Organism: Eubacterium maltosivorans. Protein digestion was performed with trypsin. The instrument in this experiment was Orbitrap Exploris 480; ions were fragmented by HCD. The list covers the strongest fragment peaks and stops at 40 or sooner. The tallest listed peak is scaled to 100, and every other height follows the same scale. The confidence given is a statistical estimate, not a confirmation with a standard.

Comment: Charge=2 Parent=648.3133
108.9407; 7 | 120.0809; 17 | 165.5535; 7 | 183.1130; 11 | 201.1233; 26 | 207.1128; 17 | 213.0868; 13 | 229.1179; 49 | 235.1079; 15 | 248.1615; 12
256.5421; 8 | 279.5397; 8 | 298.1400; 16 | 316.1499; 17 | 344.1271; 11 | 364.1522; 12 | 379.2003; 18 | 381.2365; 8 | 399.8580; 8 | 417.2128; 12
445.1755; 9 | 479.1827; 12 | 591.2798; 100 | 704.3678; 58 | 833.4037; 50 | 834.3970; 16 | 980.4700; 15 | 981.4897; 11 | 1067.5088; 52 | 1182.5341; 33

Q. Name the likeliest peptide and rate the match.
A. IDSFELPDMTK (prob. 99%)

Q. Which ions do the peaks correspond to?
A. 120.0809 [imm F], 201.1233 [a2], 207.1128 [internal SF-CO], 213.0868 [internal PD], 229.1179 [b2], 235.1079 [internal SF], 248.1615 [y2], 298.1400 [b3-H2O], 316.1499 [b3], 344.1271 [internal PDM], 364.1522 [internal SFE], 379.2003 [y3], 417.2128 [y7(2+)], 445.1755 [internal PDMT], 591.2798 [y5], 704.3678 [y6], 833.4037 [y7], 980.4700 [y8], 1067.5088 [y9], 1182.5341 [y10]

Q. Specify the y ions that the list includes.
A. y2, y3, y5, y6, y7, y8, y9 and y10.

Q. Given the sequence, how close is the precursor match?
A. Taking 648.3130 as the calculated m/z, the error equals +0.4 ppm.